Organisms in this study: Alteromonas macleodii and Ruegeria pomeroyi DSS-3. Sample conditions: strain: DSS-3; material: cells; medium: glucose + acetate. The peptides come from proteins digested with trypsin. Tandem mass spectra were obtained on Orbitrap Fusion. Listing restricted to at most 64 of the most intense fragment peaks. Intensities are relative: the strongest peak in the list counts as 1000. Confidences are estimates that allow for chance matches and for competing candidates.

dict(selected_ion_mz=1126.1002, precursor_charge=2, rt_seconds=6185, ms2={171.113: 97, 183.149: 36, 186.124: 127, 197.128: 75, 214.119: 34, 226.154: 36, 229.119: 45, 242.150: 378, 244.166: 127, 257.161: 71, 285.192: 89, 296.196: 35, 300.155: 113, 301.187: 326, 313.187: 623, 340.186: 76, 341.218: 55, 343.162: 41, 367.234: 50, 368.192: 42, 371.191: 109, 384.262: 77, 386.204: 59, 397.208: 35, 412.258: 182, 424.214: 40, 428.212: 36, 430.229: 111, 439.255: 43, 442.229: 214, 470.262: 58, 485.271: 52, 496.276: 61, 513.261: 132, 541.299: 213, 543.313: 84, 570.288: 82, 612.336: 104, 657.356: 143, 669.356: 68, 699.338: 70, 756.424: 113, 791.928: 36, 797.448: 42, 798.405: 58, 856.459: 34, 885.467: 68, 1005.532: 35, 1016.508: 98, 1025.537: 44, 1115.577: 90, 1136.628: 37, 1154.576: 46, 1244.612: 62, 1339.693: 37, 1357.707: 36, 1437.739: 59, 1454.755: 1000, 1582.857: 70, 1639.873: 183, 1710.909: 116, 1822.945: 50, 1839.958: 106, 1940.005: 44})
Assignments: 244.166: y2 | 301.187: y3 | 430.229: y4 | 543.313: y5 | 657.356: y6 | 756.424: y7 | 885.467: y8 | 1016.508: y9 | 1115.577: y10 | 1244.612: y11 | 1357.707: y12 | 1454.755: y13 | 1582.857: y14 | 791.928: y14^2 | 1639.873: y15 | 1710.909: y16 | 1839.958: y17 | 1005.532: y19^2 | 242.150: b3 | 313.187: b4 | 412.258: b5 | 541.299: b6 | 612.336: b7 | 669.356: b8 | 797.448: b9 | 1136.628: b12 | 226.154: y2-H2O | 1339.693: y12-H2O | 1437.739: y13-NH3 | 285.192: a4 | 384.262: a5 | 171.113: internal AV | 186.124: internal GK | 214.119: internal VN | 229.119: internal VE | 257.161: internal AGK | 300.155: internal AVE | 340.186: internal PLE | 341.218: internal AVAV | 343.162: internal EVN | 371.191: internal AVEA | 386.204: internal EAGK | 397.208: internal LEGP | 439.255: internal PLEV | 699.338: internal PLEVME
Best candidate: AAVAVEAGKPLEVMEVNLEGPK [99%]
Mass error: -3.2 ppm
Explained intensity: 83%
Bonds covered: 18 of 21
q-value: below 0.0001
Observed mass: 2250.186 Da